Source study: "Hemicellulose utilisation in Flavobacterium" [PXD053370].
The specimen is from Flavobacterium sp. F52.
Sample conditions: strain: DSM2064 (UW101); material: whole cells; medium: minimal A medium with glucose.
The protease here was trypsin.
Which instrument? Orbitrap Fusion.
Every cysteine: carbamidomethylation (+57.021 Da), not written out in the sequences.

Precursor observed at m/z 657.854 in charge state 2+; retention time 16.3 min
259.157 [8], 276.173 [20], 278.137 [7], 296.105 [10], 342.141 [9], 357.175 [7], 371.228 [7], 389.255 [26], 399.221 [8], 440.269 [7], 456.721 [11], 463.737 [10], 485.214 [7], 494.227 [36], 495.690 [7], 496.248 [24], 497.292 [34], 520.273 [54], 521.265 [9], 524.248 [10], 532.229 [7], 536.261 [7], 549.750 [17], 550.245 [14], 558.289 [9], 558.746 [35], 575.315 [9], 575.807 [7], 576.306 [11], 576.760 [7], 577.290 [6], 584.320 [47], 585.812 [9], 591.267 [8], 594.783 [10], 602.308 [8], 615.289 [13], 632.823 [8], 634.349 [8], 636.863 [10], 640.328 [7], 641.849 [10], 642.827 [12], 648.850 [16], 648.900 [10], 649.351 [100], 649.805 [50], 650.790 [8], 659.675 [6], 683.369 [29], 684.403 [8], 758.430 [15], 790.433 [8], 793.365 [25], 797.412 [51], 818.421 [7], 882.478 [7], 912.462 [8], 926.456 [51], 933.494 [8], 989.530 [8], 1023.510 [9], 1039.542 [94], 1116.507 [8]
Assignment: FKLENWGHKR
Confidence: 99%
Molecular formula: C61H91N19O14; Calculated monoisotopic mass: 1313.6993 Da; Observed mass: 1313.693 Da; Residues whose order the peaks leave open: H8-R10
Assignments:
276.173 → b2+
357.175 → int. LEN
371.228 → int. KLE
389.255 → b3+
440.269 → y3+
463.737 → y7++
497.292 → y4+
520.273 → y8++
575.315 → y9-H2O++
575.807 → y9-NH3++
584.320 → y9++
648.850 → prec-H2O++
649.351 → prec-NH3++
683.369 → y5+
797.412 → y6+
818.421 → b6+
926.456 → y7+
1039.542 → y8+